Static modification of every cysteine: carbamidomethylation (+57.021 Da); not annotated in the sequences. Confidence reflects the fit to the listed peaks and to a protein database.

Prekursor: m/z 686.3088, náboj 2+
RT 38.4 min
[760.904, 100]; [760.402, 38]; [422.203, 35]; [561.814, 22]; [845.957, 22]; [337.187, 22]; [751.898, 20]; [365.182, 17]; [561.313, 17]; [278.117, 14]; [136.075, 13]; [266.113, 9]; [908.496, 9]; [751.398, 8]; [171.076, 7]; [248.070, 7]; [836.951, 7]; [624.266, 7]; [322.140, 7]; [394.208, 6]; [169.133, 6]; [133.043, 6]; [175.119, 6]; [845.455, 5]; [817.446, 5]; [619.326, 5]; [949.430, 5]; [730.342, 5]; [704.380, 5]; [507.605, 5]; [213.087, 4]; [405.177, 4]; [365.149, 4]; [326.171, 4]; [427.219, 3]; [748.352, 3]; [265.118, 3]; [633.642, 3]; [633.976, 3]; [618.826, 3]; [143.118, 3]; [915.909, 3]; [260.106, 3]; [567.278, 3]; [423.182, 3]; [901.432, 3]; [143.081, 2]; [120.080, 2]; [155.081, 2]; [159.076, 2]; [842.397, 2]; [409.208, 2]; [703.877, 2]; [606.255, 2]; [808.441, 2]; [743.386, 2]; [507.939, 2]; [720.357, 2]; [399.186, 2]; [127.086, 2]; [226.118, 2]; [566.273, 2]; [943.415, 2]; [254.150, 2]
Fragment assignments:
mz,ion
133.04,immonium C(cam)
136.08,immonium Y
159.08,b2
260.11,y2-H2O
278.12,y2
322.14,b3
365.15,y3
405.18,b4-H2O
606.26,y6-H2O
624.27,y6
720.36,a7
730.34,b7-H2O
748.35,b7
949.43,y9
Best candidate: TGYTPDITGTSCV
Estimated probability: 0.90
PTMs: only the fixed ones; Molecular formula: C57H90N14O23S; Calculated monoisotopic mass: 1370.6024 Da; Precursor mass error: +0.5 ppm; Intensity explained: 14%; Cleavages seen: 6 of 12; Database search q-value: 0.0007; From protein: Fibrillin-1 (FBN1, P35555); Species: Homo sapiens; Order taken from the database: T1-G2, P5-I7, T8-T10, C12-V13

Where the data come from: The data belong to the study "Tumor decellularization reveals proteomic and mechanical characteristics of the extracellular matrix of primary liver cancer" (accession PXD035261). Taxon: Homo sapiens. Digestion protease: trypsin. Instrument: Orbitrap Fusion Lumos (fragmentation by HCD).